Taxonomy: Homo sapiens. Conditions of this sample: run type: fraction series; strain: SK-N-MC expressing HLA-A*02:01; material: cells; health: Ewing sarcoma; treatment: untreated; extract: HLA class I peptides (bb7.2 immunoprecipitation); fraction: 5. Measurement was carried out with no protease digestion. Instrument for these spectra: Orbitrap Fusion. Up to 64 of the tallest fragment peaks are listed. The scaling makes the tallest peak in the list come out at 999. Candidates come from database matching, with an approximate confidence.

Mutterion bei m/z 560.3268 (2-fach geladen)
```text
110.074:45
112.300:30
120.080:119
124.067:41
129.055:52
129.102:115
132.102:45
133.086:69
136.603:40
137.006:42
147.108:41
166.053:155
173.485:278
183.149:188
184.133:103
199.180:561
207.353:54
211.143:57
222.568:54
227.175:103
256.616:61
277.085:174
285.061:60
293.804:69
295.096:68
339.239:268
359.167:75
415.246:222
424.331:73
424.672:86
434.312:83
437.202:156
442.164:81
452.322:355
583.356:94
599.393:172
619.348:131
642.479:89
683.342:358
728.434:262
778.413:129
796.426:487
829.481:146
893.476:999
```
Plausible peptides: {"LIPLKIFEM[+15.9949]": "99%"}
PTMs: oxidation on M9; Monoisotopic mass: 1118.6410 Da; Share of listed intensity explained: 70%; Cleavages seen: 6 of 8; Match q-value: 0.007; From protein: Cytochrome c oxidase subunit 2 (MT-CO2, P00403); Neutral mass: 1118.639 Da
Annotation: 893.476 [y7+]; 199.180 [a2+]; 796.426 [y6+]; 683.342 [y5+]; 452.322 [IPLK internal]; 339.239 [PLK internal]; 728.434 [PLKIFE internal]; 183.149 [IP-CO internal]; 277.085 [y2-H2O+]; 599.393 [PLKIF internal]; 166.053 [y1+]; 829.481 [y7-CH4SO+]; 619.348 [y5-CH4SO+]; 778.413 [y6-H2O+]; 120.080 [imm(F)]; 227.175 [b2+]; 442.164 [y3+]; 295.096 [y2+]; 211.143 [IP internal]